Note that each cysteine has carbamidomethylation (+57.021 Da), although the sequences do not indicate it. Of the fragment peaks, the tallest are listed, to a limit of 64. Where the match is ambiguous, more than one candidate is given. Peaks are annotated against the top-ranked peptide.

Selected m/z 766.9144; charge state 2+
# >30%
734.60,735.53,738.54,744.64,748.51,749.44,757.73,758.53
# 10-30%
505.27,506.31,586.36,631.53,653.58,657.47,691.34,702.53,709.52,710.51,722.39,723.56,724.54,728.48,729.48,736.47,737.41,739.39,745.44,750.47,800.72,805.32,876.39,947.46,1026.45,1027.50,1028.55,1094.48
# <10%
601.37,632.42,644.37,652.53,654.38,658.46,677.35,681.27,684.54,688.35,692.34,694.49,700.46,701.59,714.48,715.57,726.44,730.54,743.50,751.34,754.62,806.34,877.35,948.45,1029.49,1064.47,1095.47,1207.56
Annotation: 505.27 = y4, 691.34 = y5, 805.32 = y6, 876.39 = y7, 947.46 = y8, 1094.48 = y9, 1207.56 = y10, 586.36 = b5, 657.47 = b6, 728.48 = b7, 1028.55 = b9, 710.51 = b7-18 or y12^2, 757.73 = parent-18^2, 658.46 = b6 isotope, 692.34 = y5 isotope, 806.34 = y6 isotope, 877.35 = y7 isotope, 948.45 = y8 isotope, 1029.49 = b9 isotope, 1095.47 = y9 isotope
Putative peptide: ILVLFAANWDQSR (almost certain)
PTMs: none
Elemental formula: C71H109N19O19
Monoisotopic mass: 1531.8147 Da
Precursor error: -0.3 ppm
Bond coverage: 7 of 12
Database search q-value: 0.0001
Neutral mass: 1531.814 Da
Order not shown by the fragments: I1-V3, D10-R13

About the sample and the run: Sample conditions: run type: standard; material: synthetic tryptic peptide pool. Precursors were fragmented using CID; instrument: Orbitrap Fusion ETD. MS2 resolution: low (0.5 m/z tolerance). Origin: chemical peptide synthesis.